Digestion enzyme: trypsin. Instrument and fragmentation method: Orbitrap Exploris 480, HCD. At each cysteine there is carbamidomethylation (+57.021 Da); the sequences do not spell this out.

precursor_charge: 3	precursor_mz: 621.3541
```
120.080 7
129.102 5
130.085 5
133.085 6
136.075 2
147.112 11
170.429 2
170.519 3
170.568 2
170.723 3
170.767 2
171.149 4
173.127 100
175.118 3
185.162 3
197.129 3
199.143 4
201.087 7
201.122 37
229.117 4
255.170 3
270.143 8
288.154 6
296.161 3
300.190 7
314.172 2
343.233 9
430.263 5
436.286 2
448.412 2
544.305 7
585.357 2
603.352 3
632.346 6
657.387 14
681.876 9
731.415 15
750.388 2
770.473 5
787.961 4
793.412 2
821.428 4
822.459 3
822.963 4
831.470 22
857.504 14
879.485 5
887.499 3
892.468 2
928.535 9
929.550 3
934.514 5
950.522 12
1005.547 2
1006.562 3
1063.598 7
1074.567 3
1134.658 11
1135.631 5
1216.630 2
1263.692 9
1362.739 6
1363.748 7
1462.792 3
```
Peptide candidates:
* SLSIVVEALASLLNSPVK + a sodium ion in place of a proton (+21.982 Da) (site open) (highly likely)
Fragment assignments:
y(1)-18: 129.10
y(1)-17: 130.09
y(1): 147.11
VV-28 internal: 171.15
a(2): 173.13
PV internal: 197.13
VV internal: 199.14
b(2): 201.12
b(3)-18: 270.14
b(3): 288.15
SIV internal: 300.19
y(3): 343.23
y(4): 430.26
y(5): 544.31
y(12)(2+): 632.35
y(6): 657.39
y(13)(2+): 681.88
y(14)(2+): 731.42
b(7): 750.39
y(7): 770.47
y(15)(2+): 787.96
b(8): 821.43
y(16)-18(2+): 822.46
y(16)-17(2+): 822.96
y(16)(2+): 831.47
y(8): 857.50
y(17)-17(2+): 879.49
y(9): 928.54
b(9): 934.51
b(10): 1005.55
b(11)-18: 1074.57
y(12): 1263.69
y(13): 1362.74
y(13) iso1: 1363.75